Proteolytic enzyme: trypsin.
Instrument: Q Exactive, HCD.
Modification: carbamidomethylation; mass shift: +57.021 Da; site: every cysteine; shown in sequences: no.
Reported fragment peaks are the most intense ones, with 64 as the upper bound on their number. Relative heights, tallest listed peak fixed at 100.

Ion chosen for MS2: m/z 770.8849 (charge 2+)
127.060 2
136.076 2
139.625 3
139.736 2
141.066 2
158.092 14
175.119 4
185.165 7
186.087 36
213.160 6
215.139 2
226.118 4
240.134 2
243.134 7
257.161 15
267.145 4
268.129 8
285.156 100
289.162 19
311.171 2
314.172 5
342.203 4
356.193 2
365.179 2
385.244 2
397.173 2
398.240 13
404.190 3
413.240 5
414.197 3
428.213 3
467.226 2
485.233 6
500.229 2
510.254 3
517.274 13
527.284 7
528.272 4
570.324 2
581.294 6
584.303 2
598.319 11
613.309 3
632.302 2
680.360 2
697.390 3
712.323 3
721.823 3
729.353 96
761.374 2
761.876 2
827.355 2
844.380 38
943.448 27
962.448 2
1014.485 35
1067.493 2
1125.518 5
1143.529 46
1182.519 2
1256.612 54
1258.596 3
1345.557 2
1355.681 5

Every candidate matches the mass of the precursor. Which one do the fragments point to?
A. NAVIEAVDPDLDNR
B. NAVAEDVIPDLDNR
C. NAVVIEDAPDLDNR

Option A, NAVIEAVDPDLDNR. The b and y ion matches total 18 for A, 12 for B and 10 for C.

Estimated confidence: very strong
Fragment assignments: 158.092 (a2); 175.119 (y1); 185.165 (internal VI-CO); 186.087 (b2); 213.160 (internal VI); 215.139 (internal IE-CO); 243.134 (internal IE); 257.161 (a3); 267.145 (b3-H2O); 268.129 (b3-NH3); 285.156 (b3); 289.162 (y2); 314.172 (internal IEA); 342.203 (internal VIE); 398.240 (b4); 404.190 (y3); 413.240 (internal AVIE); 510.254 (b5-NH3); 517.274 (y4); 527.284 (b5); 570.324 (a6); 581.294 (b6-NH3); 598.319 (b6); 632.302 (y5); 680.360 (b7-NH3); 697.390 (b7); 712.323 (y6-NH3); 729.353 (y6); 761.876 (p-H2O^2+); 827.355 (y7-NH3); 844.380 (y7); 943.448 (y8); 1014.485 (y9); 1125.518 (y10-H2O); 1143.529 (y10); 1256.612 (y11); 1355.681 (y12)